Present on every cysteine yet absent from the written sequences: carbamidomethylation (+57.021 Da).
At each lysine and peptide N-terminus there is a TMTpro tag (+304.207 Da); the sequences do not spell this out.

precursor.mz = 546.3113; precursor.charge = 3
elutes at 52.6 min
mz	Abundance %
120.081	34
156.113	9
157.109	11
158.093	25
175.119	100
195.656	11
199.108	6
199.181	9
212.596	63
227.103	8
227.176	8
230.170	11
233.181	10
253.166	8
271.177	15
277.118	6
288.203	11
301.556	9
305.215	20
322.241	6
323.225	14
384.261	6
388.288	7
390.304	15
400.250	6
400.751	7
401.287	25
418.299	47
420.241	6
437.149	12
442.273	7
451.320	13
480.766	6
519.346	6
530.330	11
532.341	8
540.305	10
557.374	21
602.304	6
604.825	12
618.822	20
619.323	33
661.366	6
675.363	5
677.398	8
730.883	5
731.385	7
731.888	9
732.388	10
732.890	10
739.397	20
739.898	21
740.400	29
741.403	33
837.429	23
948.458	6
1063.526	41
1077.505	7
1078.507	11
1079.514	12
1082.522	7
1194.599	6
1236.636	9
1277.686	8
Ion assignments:
120.081,immonium F
157.109,y1-H2O
158.093,y1-NH3
175.119,y1
199.108,internal-PE-CO
199.181,internal-LL-CO
227.103,internal-PE
227.176,internal-LL
271.177,y2-NH3
277.118,internal-FE
288.203,y2
305.215,intact tag
384.261,y3-NH3
390.304,a1
400.751,b4++
401.287,y3
418.299,b1
437.149,internal-ECF
480.766,b5++
530.330,y4
540.305,p-H2O+++
557.374,b2-NH3
618.822,b7++
675.363,b8++
677.398,y5
837.429,y6
948.458,y7-H2O
1063.526,y8
1236.636,b7
Candidates, best first:
1. IRPECFELLR 99%
PTMs: only the fixed ones
Molecular formula: C67[13C]7H122N18[15N]2O19S
Monoisotopic mass: 1635.9091 Da
Precursor mass error: +1.8 ppm
Cleavages seen: 8 of 9
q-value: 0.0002
Source protein: Ribosomal protein S6 kinase beta-1 (Rps6kb1, P67999)
Taxon: Rattus norvegicus
Neutral mass: 1635.912 Da

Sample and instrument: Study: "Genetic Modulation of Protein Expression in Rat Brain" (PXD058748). The sample was sourced from Rattus norvegicus. Digested with trypsin. Instrument and fragmentation method: Orbitrap Fusion, HCD.